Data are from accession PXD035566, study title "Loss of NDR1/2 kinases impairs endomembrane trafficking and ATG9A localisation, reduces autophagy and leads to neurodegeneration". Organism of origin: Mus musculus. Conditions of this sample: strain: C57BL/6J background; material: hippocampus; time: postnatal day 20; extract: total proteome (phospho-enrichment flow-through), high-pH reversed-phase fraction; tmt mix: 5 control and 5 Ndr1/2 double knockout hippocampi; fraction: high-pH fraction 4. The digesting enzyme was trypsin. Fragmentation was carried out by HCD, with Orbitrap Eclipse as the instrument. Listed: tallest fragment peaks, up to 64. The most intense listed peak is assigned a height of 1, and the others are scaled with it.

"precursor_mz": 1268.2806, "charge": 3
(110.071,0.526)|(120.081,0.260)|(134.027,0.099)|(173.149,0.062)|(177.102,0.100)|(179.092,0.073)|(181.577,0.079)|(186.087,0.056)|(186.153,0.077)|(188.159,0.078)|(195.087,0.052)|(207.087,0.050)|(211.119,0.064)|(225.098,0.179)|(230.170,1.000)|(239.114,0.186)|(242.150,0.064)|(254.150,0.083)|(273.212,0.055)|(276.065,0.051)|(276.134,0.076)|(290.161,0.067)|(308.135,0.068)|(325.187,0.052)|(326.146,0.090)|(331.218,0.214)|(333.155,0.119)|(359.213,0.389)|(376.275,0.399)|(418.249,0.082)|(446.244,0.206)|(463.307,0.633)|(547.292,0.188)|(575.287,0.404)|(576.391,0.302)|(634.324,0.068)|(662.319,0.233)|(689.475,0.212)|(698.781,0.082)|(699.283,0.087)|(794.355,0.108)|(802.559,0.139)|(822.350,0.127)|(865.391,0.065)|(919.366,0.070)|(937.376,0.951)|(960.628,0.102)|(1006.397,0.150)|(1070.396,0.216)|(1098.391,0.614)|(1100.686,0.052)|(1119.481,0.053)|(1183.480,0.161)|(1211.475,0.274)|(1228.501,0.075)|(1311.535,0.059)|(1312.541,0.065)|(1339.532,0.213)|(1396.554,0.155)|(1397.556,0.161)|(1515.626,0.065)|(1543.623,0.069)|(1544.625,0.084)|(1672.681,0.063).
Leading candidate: [TMT6plex]-ESESC[Carbamidomethyl]DC[Carbamidomethyl]LQ[Deamidated]GFQLTHSLGGGTGSGM[Oxidation]GTLLISK[TMT6plex]
Reliability: 0.55
Neutral mass: 3801.820 Da
Assignments:
(110.071,0.526) imm H|(120.081,0.260) imm F|(134.027,0.099) none|(173.149,0.062) none|(177.102,0.100) none|(179.092,0.073) none|(181.577,0.079) none|(186.087,0.056) none|(186.153,0.077) none|(188.159,0.078) none|(195.087,0.052) none|(207.087,0.050) internal-HS-H2O|(211.119,0.064) internal-TH-CO|(225.098,0.179) internal-HS|(230.170,1.000) tag ion|(239.114,0.186) internal-TH|(242.150,0.064) internal-QL|(254.150,0.083) none|(273.212,0.055) none|(276.065,0.051) internal-C[Carbamidomethyl]D|(276.134,0.076) internal-FQ|(290.161,0.067) none|(308.135,0.068) internal-THS-H2O|(325.187,0.052) none|(326.146,0.090) internal-THS|(331.218,0.214) a1|(333.155,0.119) internal-GFQ|(359.213,0.389) b1|(376.275,0.399) y1|(418.249,0.082) a2|(446.244,0.206) b2|(463.307,0.633) y2|(547.292,0.188) a3|(575.287,0.404) b3|(576.391,0.302) y3|(634.324,0.068) a4|(662.319,0.233) b4|(689.475,0.212) y4|(698.781,0.082) none|(699.283,0.087) none|(794.355,0.108) a5|(802.559,0.139) y5|(822.350,0.127) b5|(865.391,0.065) none|(919.366,0.070) b6-H2O|(937.376,0.951) b6|(960.628,0.102) y7|(1006.397,0.150) none|(1070.396,0.216) none|(1098.391,0.614) none|(1100.686,0.052) y9-CH4SO|(1119.481,0.053) none|(1183.480,0.161) none|(1211.475,0.274) none|(1228.501,0.075) none|(1311.535,0.059) a9|(1312.541,0.065) a9 isotope|(1339.532,0.213) b9|(1396.554,0.155) b10|(1397.556,0.161) b10 isotope|(1515.626,0.065) a11|(1543.623,0.069) b11|(1544.625,0.084) b11 isotope|(1672.681,0.063) none.